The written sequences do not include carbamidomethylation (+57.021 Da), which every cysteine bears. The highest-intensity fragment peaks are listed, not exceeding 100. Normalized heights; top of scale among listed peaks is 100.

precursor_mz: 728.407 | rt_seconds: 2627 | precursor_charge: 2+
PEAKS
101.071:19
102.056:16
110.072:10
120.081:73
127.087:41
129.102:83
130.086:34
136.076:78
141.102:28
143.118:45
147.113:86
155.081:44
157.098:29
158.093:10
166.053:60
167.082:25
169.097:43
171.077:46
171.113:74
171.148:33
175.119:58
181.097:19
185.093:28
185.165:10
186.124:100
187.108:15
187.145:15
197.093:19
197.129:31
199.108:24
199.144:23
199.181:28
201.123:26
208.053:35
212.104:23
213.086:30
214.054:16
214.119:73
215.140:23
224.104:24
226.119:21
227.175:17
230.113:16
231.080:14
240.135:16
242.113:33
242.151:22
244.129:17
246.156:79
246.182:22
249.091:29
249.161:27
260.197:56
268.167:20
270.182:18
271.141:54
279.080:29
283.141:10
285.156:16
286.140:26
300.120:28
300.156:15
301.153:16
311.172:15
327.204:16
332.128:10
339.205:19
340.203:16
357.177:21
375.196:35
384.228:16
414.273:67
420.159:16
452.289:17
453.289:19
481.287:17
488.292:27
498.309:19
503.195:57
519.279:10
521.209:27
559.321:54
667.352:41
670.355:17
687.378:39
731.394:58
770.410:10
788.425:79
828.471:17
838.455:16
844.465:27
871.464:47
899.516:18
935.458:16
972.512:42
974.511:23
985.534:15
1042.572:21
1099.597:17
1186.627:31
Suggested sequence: IGVSGPTLGGELDLK (99%)
Mods: none
Molecular formula: C64H110N16O22
Calculated monoisotopic mass: 1454.7981 Da
Matched intensity: 19%
Cleavages seen: 8 of 14
From protein: AHNAK nucleoprotein (AHNAK, A0ABI8ARF9)
Organism: Felis catus
Neutral mass: 1454.799 Da
Stretches of unproven order: I1-G2, P6-T7, G9-D13
Annotated peaks:
147.113,y1
260.197,y2
731.394,y7
844.465,y8
1042.572,y10
1099.597,y11
1186.627,y12
171.113,b2
270.182,b3
129.102,y1-H2O
130.086,y1-NH3
339.205,b4-H2O
143.118,a2
102.056,imm E

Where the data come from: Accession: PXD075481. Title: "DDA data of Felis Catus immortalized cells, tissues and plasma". This one is from Felis catus. Sample conditions: material: brain tissue; health: healthy. The sample was digested using trypsin. The fragmentation method was HCD, and the measurements were made on Q Exactive HF.